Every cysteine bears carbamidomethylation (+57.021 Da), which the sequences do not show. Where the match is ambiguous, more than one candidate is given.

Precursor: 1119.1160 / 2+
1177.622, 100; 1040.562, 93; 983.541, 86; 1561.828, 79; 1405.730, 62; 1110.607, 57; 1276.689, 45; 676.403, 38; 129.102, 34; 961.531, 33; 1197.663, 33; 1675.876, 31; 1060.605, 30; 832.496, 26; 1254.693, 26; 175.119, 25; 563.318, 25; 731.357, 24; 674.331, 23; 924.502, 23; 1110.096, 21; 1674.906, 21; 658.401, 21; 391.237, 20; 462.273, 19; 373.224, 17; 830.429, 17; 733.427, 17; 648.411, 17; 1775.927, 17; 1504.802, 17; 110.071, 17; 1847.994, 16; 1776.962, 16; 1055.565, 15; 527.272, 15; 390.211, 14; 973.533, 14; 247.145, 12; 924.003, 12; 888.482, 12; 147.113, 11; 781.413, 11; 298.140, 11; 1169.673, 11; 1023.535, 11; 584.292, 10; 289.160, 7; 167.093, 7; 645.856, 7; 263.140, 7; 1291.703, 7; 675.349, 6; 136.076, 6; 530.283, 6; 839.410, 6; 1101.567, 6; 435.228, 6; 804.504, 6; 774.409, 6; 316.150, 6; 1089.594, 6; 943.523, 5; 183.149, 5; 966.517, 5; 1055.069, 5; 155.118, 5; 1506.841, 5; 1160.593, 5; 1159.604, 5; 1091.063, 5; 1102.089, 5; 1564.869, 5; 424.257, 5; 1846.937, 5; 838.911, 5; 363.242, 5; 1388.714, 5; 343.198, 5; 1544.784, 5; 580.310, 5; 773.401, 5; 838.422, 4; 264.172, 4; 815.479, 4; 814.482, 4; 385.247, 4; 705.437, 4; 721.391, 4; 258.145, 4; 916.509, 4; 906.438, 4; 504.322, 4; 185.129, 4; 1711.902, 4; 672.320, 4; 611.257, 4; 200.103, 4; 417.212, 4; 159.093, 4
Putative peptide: KYVATLGVEVHPLVFHTNRG (prob. 99%)
Modifications: none; Formula: C103H161N29O27; Calculated monoisotopic mass: 2236.2117 Da; Bonds covered: 15 of 19; From protein: GTP-binding nuclear protein Ran (RAN, P62826); Residues: 38-57; Observed mass: 2236.217 Da; Order not shown by the fragments: H16-G20
Fragment annotation:
  584.29 y5+
  731.36 y6+
  830.43 y7+
  943.52 y8+
  1040.56 y9+
  1177.62 y10+
  1276.69 y11+
  1405.73 y12+
  1504.80 y13+
  1561.83 y14+
  781.41 y14++
  1674.91 y15+
  1775.93 y16+
  888.48 y16++
  924.00 y17++
  973.53 y18++
  1055.07 y19++
  391.24 b3+
  462.27 b4+
  563.32 b5+
  676.40 b6+
  733.43 b7+
  832.50 b8+
  961.53 b9+
  1060.61 b10+
  1197.66 b11+
  1023.54 y9-NH3+
  1159.60 y10-H2O+
  1160.59 y10-NH3+
  580.31 y10-H2O++
  1388.71 y12-NH3+
  1544.78 y14-NH3+
  373.22 b3-H2O+
  658.40 b6-H2O+
  814.48 b8-H2O+
  815.48 b8-NH3+
  264.17 a2+
  363.24 a3+
  648.41 a6+
  804.50 a8+
  1169.67 a11+
  1110.10 prec-H2O++
  1110.61 prec-NH3++
  247.15 int VF
  263.14 int YV
  343.20 int ATLG
  385.25 int VATL
  110.07 immonium H
  136.08 immonium Y
  924.50 y17++ isotope

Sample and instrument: The sample derives from Homo sapiens. Cells lysed in 8 M urea with iodoacetamide, sequential Lys-C/trypsin in-solution digestion, C18 Sep-Pak cleanup, 24 reversed-phase peptide fractions, LC-MS/MS on Q Exactive, Mascot search against Swiss-Prot. Recorded for this sample: run type: fraction series; strain: MHCC97H; material: cells; health: hepatocellular carcinoma; method: Q Exactive, data-dependent LC-MS/MS. Fragmentation method: HCD.